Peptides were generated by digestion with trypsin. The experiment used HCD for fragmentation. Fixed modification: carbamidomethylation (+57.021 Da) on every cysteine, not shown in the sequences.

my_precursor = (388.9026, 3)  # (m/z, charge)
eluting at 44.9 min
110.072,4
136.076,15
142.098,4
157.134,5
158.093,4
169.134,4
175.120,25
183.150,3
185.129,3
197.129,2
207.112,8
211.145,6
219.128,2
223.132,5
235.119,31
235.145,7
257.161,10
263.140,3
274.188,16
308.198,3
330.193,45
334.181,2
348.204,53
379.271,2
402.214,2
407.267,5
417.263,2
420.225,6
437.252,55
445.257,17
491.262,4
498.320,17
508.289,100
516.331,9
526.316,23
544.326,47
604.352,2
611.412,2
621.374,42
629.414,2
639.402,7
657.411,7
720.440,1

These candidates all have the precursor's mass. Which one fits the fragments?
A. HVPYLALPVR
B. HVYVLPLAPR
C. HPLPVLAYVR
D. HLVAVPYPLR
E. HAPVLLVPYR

Answer: C, HPLPVLAYVR. Compare the matched b and y ions: 3 for A, 1 for B, 13 for C, 1 for D and 1 for E.

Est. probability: 0.99
Peaks accounted for: 110.072 [Imm-H]; 136.076 [Imm-Y]; 157.134 [internal LA-CO]; 158.093 [y1-NH3]; 169.134 [internal PV-CO]; 175.120 [y1]; 183.150 [internal PL-CO]; 185.129 [internal LA]; 197.129 [internal PV]; 211.145 [internal PL]; 219.128 [y3^2]; 223.132 [b4^2]; 235.119 [b2]; 235.145 [internal YV-CO]; 257.161 [y2-NH3]; 263.140 [internal YV]; 274.188 [y2]; 308.198 [internal PLP]; 330.193 [b3-H2O]; 348.204 [b3]; 407.267 [internal PLPV]; 417.263 [a4]; 420.225 [y3-NH3]; 437.252 [y3]; 445.257 [b4]; 491.262 [y4-NH3]; 508.289 [y4]; 516.331 [a5]; 526.316 [b5-H2O]; 544.326 [b5]; 604.352 [y5-NH3]; 621.374 [y5]; 629.414 [a6]; 639.402 [b6-H2O]; 657.411 [b6]; 720.440 [y6]